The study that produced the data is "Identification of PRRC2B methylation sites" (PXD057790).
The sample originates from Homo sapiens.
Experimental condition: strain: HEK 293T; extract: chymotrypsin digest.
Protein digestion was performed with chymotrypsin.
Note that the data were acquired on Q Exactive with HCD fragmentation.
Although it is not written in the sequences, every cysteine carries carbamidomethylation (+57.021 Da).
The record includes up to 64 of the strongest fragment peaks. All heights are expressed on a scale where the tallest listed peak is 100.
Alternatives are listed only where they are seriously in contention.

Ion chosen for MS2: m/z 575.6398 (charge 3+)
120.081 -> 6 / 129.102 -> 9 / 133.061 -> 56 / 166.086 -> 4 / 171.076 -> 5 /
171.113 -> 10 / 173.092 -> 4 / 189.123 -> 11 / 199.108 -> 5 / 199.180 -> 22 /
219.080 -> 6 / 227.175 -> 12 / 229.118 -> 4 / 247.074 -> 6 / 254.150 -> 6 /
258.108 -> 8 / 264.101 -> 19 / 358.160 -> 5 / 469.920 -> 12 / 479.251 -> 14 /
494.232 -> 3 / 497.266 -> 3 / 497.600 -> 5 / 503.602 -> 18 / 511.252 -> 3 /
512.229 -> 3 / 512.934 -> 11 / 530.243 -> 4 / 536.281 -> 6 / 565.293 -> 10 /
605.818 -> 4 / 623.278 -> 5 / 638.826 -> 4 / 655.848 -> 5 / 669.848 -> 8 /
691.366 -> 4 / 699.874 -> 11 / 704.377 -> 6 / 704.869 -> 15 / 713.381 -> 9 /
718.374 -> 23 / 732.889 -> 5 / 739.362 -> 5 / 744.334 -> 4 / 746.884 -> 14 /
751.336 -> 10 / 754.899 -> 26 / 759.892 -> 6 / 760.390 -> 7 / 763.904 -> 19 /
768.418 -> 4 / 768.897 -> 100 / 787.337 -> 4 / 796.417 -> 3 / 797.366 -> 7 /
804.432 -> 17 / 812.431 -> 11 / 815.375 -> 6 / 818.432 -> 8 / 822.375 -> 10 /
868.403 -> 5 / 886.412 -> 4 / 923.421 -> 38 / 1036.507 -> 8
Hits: {"TPQGQRDLDRIAGQVA": 0.90}
Mods: none
Molecular formula: C71H121N25O25
Precursor mass error: +0.6 ppm
Share of listed intensity explained: 34%
Backbone bonds with an ion: 6 of 15
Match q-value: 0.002
Protein: Small ribosomal subunit protein eS19 (RPS19, P39019)
Location: 124-139
Protein's organism: Homo sapiens
Precursor neutral mass: 1723.898 Da
Peak assignments:
mz,ion
171.113,a2+
189.123,y2+
199.108,b2+
494.232,b5-H2O+
691.366,y13-NH3++
699.874,y13++
704.869,b13++
754.899,y14-H2O++
759.892,b14-H2O++
760.390,b14-NH3++
763.904,y14++
768.897,b14++
812.431,y15++
818.432,b15++